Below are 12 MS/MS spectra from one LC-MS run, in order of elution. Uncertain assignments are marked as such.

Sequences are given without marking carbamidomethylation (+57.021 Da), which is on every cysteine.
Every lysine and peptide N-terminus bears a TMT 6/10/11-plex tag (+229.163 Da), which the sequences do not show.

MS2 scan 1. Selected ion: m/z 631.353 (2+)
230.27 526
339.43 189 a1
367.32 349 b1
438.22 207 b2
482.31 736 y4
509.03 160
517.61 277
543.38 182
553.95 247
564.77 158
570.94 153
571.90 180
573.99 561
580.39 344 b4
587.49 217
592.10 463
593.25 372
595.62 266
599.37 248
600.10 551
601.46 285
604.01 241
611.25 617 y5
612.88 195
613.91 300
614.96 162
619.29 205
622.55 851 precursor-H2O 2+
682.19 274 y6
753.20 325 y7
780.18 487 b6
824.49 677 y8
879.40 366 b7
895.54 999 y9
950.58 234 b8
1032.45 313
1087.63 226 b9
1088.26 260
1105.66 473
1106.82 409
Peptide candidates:
1) HAAAAEVAHR: secure

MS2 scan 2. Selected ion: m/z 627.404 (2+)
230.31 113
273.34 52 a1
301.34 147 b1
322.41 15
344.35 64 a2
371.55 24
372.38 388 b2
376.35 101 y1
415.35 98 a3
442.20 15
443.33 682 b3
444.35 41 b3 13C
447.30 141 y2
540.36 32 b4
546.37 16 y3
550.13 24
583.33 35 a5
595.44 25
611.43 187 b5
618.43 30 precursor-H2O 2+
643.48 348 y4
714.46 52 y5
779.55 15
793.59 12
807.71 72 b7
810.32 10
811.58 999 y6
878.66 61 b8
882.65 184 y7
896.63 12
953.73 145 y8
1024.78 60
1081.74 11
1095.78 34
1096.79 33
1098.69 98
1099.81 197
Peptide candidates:
1) AAAPAPVAK: secure

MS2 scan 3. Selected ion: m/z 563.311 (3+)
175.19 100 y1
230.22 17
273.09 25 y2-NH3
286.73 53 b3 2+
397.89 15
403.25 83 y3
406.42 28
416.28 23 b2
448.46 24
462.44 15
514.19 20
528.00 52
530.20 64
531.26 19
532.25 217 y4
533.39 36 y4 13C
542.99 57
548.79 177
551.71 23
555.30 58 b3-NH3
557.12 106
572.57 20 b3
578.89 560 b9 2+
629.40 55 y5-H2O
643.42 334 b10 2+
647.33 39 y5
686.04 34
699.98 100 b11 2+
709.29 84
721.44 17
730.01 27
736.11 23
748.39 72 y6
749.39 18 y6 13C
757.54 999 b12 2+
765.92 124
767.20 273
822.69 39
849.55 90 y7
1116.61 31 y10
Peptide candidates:
1) SVRPGITTDEIDR: secure

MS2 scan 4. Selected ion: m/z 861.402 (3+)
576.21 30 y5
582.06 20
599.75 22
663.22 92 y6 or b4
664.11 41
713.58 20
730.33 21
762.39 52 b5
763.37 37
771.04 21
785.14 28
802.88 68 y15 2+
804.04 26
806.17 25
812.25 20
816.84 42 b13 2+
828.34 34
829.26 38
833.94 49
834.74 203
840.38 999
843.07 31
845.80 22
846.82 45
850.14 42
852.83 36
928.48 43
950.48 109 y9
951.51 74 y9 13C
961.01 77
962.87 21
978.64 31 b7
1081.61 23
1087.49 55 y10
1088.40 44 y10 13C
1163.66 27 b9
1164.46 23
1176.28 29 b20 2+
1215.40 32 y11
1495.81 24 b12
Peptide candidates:
1) QAYAVSENAGM(ox)QHSAESWGTGR: probable

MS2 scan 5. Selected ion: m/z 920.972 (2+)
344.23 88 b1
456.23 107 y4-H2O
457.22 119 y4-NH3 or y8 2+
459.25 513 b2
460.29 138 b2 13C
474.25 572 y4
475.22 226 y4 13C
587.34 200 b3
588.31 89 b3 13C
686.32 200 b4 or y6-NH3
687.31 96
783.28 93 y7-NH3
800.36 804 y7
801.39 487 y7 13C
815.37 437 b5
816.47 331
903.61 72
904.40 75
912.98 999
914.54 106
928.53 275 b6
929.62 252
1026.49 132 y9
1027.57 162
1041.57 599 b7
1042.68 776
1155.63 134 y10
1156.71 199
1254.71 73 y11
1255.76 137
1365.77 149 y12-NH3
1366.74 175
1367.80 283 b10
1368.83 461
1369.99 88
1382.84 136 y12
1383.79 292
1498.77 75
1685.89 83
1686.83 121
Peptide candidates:
1) NDQVEIIPNDQGNR: secure

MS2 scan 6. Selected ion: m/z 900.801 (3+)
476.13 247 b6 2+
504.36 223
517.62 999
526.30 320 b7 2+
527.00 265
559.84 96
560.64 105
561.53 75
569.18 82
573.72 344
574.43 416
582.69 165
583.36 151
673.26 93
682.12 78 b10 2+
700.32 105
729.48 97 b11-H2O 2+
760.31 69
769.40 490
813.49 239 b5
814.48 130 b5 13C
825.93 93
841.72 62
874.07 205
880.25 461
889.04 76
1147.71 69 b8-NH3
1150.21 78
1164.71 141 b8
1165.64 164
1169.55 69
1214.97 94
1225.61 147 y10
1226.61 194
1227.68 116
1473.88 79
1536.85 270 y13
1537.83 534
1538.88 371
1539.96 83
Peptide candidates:
1) LNENIHTIPTIGFNM(ox)EEVEVR: probable

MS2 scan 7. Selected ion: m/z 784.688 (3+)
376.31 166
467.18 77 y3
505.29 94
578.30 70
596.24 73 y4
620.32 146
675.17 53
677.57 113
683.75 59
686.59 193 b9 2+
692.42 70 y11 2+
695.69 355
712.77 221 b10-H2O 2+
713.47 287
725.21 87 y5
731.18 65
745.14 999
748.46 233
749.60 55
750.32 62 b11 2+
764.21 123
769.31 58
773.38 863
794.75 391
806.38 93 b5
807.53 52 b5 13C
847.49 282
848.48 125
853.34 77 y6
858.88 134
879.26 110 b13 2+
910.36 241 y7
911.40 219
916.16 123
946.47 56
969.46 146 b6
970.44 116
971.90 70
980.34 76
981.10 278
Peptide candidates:
1) SMNIMYWDTAGQEEYER: secure

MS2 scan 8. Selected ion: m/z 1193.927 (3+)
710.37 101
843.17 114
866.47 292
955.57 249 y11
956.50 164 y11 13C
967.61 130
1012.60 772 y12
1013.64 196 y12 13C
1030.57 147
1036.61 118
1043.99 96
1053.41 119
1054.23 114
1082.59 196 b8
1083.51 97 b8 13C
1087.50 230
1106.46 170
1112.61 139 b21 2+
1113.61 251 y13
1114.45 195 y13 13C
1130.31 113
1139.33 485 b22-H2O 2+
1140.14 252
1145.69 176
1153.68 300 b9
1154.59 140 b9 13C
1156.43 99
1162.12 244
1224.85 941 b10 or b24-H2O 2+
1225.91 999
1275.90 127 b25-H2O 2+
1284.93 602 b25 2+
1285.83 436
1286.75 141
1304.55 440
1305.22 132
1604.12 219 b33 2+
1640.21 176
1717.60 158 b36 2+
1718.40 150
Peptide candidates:
1) IDQEQPAAAAPAEGEGDATATATATGPATAAAVAGVQ: uncertain

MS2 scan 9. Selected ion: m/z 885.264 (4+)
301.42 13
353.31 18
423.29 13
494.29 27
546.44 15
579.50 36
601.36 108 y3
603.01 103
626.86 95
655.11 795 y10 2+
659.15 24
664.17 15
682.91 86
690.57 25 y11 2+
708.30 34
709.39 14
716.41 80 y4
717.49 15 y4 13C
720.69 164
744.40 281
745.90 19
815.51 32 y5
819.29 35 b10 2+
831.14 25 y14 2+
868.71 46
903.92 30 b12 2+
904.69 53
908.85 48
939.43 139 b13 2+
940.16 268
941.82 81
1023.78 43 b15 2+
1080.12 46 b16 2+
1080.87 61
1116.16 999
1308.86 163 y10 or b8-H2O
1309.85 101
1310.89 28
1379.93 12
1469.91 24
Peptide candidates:
1) KLIGDNNLYFVAAPALAPPEVAVDPQK: probable

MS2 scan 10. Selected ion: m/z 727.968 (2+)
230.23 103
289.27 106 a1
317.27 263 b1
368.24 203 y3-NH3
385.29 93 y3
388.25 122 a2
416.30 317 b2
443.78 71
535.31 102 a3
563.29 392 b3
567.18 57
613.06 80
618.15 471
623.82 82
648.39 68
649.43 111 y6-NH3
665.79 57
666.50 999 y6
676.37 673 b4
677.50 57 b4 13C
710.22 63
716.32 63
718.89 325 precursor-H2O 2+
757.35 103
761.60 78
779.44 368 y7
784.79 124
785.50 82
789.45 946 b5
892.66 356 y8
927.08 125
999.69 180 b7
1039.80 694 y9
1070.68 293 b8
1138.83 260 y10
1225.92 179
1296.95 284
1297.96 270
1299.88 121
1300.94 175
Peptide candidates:
1) SVFLLPLAPIR: secure

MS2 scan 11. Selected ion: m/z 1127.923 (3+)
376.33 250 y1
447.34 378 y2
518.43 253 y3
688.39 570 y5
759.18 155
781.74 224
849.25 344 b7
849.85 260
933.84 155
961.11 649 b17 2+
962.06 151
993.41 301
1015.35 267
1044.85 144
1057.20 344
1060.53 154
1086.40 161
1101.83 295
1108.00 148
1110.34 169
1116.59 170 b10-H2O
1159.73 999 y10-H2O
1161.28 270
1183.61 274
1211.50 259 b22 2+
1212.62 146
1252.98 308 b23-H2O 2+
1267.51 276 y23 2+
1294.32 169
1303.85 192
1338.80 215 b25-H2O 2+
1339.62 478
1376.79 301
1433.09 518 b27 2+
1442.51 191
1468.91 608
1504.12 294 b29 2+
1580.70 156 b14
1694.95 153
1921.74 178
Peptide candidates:
1) SGAAVSM(ox)PGMMDTVLNLGLNDTTTAGLAAK: uncertain
2) SGAAVSMPGM(ox)MDTVLNLGLNDTTTAGLAAK: outside chance
3) SGAAVSMPGMM(ox)DTVLNLGLNDTTTAGLAAK: outside chance
Localization is not certain.

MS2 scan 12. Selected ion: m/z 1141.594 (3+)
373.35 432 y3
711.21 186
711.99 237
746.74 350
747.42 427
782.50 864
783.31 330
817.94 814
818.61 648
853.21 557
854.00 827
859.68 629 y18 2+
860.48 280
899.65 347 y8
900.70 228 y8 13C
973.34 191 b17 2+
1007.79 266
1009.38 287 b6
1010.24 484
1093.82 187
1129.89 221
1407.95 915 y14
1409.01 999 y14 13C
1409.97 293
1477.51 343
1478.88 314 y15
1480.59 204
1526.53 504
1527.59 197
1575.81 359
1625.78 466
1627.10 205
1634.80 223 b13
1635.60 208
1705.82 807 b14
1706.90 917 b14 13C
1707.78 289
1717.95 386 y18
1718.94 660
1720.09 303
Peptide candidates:
1) YWM(ox)DPAPEDAAAAAPAAAPAVVAAAEQVVVVR: uncertain

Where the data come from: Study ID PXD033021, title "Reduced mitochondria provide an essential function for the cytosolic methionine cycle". This one is from Paratrimastix pyriformis. Conditions of this sample: material: cells; tmt channels: differential centrifugation subcellular fractions (LOPIT). Digestion of the proteins employed trypsin. Mass spectrometer: Orbitrap Fusion. Fragmentation method: CID. The fragment scans are low resolution (about ±0.5 m/z).